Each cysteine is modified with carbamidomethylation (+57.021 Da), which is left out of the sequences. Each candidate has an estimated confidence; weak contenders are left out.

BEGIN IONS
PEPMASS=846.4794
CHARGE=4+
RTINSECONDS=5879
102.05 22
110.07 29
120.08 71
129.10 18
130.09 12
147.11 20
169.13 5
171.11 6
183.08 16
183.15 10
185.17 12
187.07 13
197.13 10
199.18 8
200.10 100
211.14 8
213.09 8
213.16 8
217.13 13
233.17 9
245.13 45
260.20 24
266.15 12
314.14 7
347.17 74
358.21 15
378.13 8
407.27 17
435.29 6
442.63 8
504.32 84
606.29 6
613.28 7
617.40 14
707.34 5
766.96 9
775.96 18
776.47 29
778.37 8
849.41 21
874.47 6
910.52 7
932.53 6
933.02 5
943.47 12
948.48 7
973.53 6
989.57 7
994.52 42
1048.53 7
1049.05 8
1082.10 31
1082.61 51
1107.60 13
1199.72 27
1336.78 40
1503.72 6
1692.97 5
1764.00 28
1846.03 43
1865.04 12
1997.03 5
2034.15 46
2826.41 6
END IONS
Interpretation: VLLHRPGAELLHLTPDTLGELLFDDIPFLK
Reliability: probable
Chemical formula: C159H252N38O43
Theoretical neutral mass: 3381.8700 Da
Error: +5.4 ppm
Share of listed intensity explained: 60%
Cleavages seen: 14 of 29
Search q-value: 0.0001
Protein match: Arginine deiminase (arcA, A0AA87TEY8)
Protein positions: 16-45
Interpreted peaks: immonium E (102.05); immonium H (110.07); immonium F (120.08); y1-H2O (129.10); y1-NH3 (130.09); y1 (147.11); internal LG (171.11); internal IP-CO (183.15); a2 (185.17); internal GE (187.07); internal IP (211.14); internal PD (213.09); b2 (213.16); internal PF-CO (217.13); internal PF (245.13); y2 (260.20); internal TPD (314.14); y6-NH3++ (358.21); internal FDD (378.13); y3 (407.27); y4 (504.32); internal PDTLGE (613.28); y5 (617.40); b14-H2O++ (766.96); b14++ (775.96); b17++ (932.53); y8 (994.52); b20++ (1082.10); y9 (1107.60); b11 (1199.72); b12 (1336.78); b17-H2O (1846.03); b19 (2034.15)

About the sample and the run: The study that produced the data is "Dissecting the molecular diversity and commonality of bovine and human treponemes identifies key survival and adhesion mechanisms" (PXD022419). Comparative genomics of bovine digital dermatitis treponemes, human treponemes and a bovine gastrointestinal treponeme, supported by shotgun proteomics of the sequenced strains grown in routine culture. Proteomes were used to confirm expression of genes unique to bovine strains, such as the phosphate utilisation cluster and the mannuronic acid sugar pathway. Experimental condition: organism: Treponema sp. T19; material: cell pellet. The protease here was trypsin. The instrument used was Q Exactive.